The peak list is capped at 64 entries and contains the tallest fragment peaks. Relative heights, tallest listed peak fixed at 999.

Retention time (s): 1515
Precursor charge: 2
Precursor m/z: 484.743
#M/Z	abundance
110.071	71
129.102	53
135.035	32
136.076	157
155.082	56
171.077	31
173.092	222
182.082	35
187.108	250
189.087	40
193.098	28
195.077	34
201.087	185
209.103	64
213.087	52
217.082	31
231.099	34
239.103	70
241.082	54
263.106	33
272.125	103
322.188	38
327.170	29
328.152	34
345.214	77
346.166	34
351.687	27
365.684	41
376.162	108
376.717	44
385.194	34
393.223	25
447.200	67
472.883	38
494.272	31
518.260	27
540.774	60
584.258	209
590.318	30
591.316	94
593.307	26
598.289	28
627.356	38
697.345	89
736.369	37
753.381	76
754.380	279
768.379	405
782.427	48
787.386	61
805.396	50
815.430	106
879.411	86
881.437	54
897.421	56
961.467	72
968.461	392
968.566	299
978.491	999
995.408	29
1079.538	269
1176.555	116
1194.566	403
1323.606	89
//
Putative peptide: AEAVYVPGY
Est. probability: 0.75
Lower-ranked matches: AEAVKSNYS - 0.10
Another sequence also explains some of the peaks.
Marked peaks under the best match: 768.38 (y7+); 173.09 (a2+); 201.09 (b2+); 136.08 (immonium Y); 272.13 (b3+); 697.35 (y6+); 879.41 (y8-H2O+); 239.10 (y2+); 787.39 (b8+); 897.42 (y8+); 182.08 (y1+); 598.29 (y5+)
Likely co-fragmented peptide: AEALHAHGY, charge 2, m/z 484.73; its peaks: 376.16 (y3+); 447.20 (y4+); 584.26 (y5+); 593.31 (b6+)

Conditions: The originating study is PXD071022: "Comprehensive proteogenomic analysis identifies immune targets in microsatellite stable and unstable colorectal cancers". Source organism: Homo sapiens. Sample conditions: material: primary tumor tissue (colon); clinical group: colorectal adenocarcinoma; extract: HLA class I peptides (W6/32 immunoprecipitation). No digest: the peptides were measured without adding a protease. The data come from Orbitrap Ascend.